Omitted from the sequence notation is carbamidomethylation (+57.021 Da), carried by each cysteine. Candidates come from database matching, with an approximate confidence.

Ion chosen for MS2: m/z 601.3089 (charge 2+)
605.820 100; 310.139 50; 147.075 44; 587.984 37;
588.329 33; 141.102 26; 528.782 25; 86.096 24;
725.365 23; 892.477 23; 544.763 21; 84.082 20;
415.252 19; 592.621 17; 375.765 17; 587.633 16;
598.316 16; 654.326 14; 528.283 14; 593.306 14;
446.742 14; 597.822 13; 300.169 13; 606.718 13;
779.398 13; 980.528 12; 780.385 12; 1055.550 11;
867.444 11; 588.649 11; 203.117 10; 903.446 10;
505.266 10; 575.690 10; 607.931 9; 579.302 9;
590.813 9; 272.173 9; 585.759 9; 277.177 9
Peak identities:
| m/z | ion |
|---|---|
| 147.08 | y1 |
| 310.14 | y2 |
| 544.76 | y8^2 |
| 300.17 | b2 |
| 779.40 | b6 |
| 892.48 | b7 |
| 446.74 | b7^2 |
| 1055.55 | b8 |
| 528.28 | b8^2 |
| 272.17 | a2 |
| 86.10 | imm. L/I |
Top hit: IWGRHEIYQ
How sure: 0.98
Monoisotopic mass: 1200.6040 Da | Error: -0.6 ppm | Matched intensity: 31% | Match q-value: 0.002 | Precursor neutral mass: 1200.603 Da | Termini: one end was not made by the enzyme

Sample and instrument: Cleavage enzyme: trypsin. The data were collected using CID fragmentation.